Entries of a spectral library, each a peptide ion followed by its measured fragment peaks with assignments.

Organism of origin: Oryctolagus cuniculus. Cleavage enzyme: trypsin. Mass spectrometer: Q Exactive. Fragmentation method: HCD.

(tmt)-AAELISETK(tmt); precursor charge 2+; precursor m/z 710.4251
110.0717(19)
111.4148(12)
111.6849(12)
116.3629(13)
118.8616(14)
131.6699(11)
173.1493(15)
230.1701(100) "whole tag"
273.2126(20) "a1"
279.9341(13)
291.0344(12)
301.2072(41) "b1"
346.0068(13)
372.2440(24) "b2"
396.3248(12)
400.5636(11)
403.5184(13)
501.2876(66) "b3"
526.1763(12)
528.4548(14)
579.5872(14)
586.3769(14) "a4"
588.9768(12)
614.3728(47) "b4"
628.8281(17)
693.3972(25) "y4"
727.4545(32) "b5"
806.4813(15) "y5"
914.5941(14)
919.5676(22) "y6"
929.5402(14)
1253.9495(15)
1264.7242(28)
1443.4532(14)
Match confidence: firm